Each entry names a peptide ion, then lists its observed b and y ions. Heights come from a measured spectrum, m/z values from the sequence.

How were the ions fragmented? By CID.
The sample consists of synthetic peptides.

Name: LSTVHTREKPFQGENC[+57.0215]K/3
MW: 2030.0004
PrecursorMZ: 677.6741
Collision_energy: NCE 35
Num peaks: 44
201.1234 2 b2
211.0968 1 y3++
302.1711 3 b3
304.1288 1 y5++
307.1435 5 y2
320.1767 2 b6++
368.1581 1 y6++
398.2272 1 b7++
401.2395 3 b4
421.1864 9 y3
441.6924 5 y7++
462.7485 3 b8++
490.2187 34 y8++
526.7960 35 b9++
538.2984 18 b5
550.2290 3 y4
554.2662 17 y9++
575.3224 23 b10++
607.2504 36 y5
618.7875 7 y10++
639.3461 10 b6
648.8566 20 b11++
696.8381 12 y11++
712.8859 21 b12++
735.3090 11 y6
741.3966 4 b13++
747.3619 29 y12++
795.4471 8 b7
805.9179 16 b14++
815.8914 100 y13++
862.9394 16 b15++
865.4256 29 y14++
882.3774 16 y7
915.9494 47 y15++
924.4897 10 b8
942.9547 30 b16++
959.4655 30 y16++
979.4302 52 y8
1052.5847 30 b9
1107.5251 3 y9
1149.6375 1 b10
1236.5677 2 y10
1296.7059 2 b11
1610.8285 1 b14

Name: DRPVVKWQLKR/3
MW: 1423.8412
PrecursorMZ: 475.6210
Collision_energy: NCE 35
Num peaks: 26
136.5713 1 b2++
208.6526 1 y3++
234.6319 3 b4++
272.6819 24 y4++
348.2136 4 b6++
369.1881 34 b3
429.7690 24 y6++
441.2532 46 b7++
468.2565 7 b4
479.3033 9 y7++
505.2825 13 b8++
528.8375 11 y8++
544.3566 100 y4
567.3250 88 b5
577.3638 52 y9++
625.8720 52 b10++
655.4144 6 y10++
695.4199 87 b6
730.4359 96 y5
858.5308 10 y6
881.4992 3 b7
957.5992 3 y7
1009.5578 2 b8
1056.6676 1 y8
1122.6418 1 b9
1153.7205 1 y9

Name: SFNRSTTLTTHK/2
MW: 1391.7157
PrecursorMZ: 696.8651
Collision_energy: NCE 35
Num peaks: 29
235.1077 2 b2
284.1717 15 y2
347.1694 1 b6++
349.1506 1 b3
385.2194 15 y3
397.6932 1 b7++
401.2269 1 y7++
444.7429 1 y8++
454.2352 3 b8++
486.2671 22 y4
504.7591 2 b9++
505.2518 10 b4
555.2829 4 b10++
579.8149 6 y10++
592.2838 18 b5
599.3511 8 y5
623.8124 35 b11++
653.3491 8 y11++
700.3988 1 y6
794.3792 10 b7
801.4465 4 y7
888.4785 13 y8
907.4632 49 b8
1008.5109 44 b9
1044.5796 1 y9
1109.5586 100 b10
1158.6226 1 y10
1246.6174 29 b11
1305.6909 1 y11

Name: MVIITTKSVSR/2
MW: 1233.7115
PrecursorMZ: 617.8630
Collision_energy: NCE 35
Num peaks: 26
175.1190 3 y1
231.1162 25 b2
262.1510 3 y2
339.2007 12 y6++
344.2002 28 b3
361.2194 8 y3
389.7245 8 y7++
394.2409 1 b7++
446.2665 100 y8++
448.2514 24 y4
457.2843 13 b4
487.2912 7 b9++
502.8086 62 y9++
552.3428 28 y10++
558.3320 9 b5
576.3464 22 y5
659.3796 5 b6
677.3940 36 y6
778.4418 62 y7
787.4746 3 b7
874.5067 5 b8
891.5258 41 y8
973.5751 3 b9
1004.6099 20 y9
1060.6071 10 b10
1103.6783 3 y10

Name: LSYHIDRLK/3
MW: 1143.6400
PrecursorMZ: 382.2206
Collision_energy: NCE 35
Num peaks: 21
147.1128 1 y1
201.1234 12 b2
208.6526 2 y3++
251.1264 2 b4++
260.1969 1 y2
266.1661 1 y4++
322.7081 4 y5++
364.1867 1 b3
365.1819 1 b6++
391.2376 6 y6++
416.2980 2 y3
472.7693 87 y7++
499.7745 1 b8++
501.2456 4 b4
516.2853 100 y8++
531.3250 3 y4
614.3297 1 b5
644.4090 3 y5
729.3566 1 b6
781.4679 1 y6
885.4577 1 b7

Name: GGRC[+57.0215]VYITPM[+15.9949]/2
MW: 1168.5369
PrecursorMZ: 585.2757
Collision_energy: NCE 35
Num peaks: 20
166.0532 1 y1
263.1060 72 y2
271.1513 1 b3
347.1605 1 b6++
364.1537 48 y3
431.1820 1 b4
454.2263 1 b8++
477.2378 4 y4
502.7527 4 b9++
528.2543 1 y8++
530.2504 9 b5
556.7650 1 y9++
640.3011 7 y5
693.3137 7 b6
739.3695 1 y6
806.3978 56 b7
899.4001 1 y7
907.4454 100 b8
1004.4982 2 b9
1055.5012 1 y8

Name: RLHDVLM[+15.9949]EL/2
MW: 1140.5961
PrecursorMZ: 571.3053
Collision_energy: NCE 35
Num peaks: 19
261.1445 6 y2
270.1924 3 b2
311.1770 1 b5++
367.7190 7 b6++
407.2514 8 b3
408.1799 15 y3
441.2367 43 b7++
493.2548 1 y8++
505.7580 100 b8++
521.2640 11 y4
522.2783 18 b4
620.3324 5 y5
621.3467 24 b5
734.4308 30 b6
735.3593 10 y6
872.4182 3 y7
881.4662 20 b7
985.5023 1 y8
1010.5088 2 b8